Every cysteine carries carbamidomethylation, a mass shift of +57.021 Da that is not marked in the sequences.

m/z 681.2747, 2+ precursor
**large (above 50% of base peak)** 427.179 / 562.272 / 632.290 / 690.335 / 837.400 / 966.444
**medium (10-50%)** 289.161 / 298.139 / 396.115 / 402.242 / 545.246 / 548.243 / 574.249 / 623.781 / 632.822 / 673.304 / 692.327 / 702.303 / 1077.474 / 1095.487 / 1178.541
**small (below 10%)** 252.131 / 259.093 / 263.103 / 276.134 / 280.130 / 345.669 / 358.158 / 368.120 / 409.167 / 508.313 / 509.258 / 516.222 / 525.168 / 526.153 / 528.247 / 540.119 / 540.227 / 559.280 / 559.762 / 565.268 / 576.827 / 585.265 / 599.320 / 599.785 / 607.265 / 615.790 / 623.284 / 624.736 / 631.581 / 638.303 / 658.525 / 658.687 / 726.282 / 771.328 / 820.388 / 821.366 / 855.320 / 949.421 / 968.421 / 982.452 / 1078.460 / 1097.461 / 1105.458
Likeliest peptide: S[Phospho]VEEFQCLNR
Confidence: 99%
Could also be: none found
PTMs: phosphorylation on S1; Calculated monoisotopic mass: 1360.5483 Da; Precursor error: -9.8 ppm; Bond coverage: 7 of 9; Precursor neutral mass: 1360.535 Da; Stretches of unproven order: S1-V2, N9-R10
Fragment assignments: 690.335 (y5), 837.400 (y6), 632.290 (precursor-H3PO4^2+), 966.444 (y7), 562.272 (y4), 427.179 (b4-H3PO4), 1095.487 (y8), 298.139 (b3-H3PO4), 673.304 (y5-NH3), 545.246 (y4-NH3), 402.242 (y3), 1077.474 (y8-H2O), 574.249 (b5-H3PO4), 396.115 (b3), 702.303 (b6-H3PO4), 548.243 (y8^2+), 289.161 (y2), 949.421 (y7-NH3), 1078.460 (y8-NH3), 516.222 (QCLN internal), 276.134 (FQ internal), 345.669 (y5^2+), 259.093 (EE internal), 368.120 (a3), 358.158 (VEE internal)

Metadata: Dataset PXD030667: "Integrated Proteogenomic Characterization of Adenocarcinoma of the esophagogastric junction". The sample originates from Homo sapiens. Proteolysis: trypsin. For these measurements the instrument was autoflex.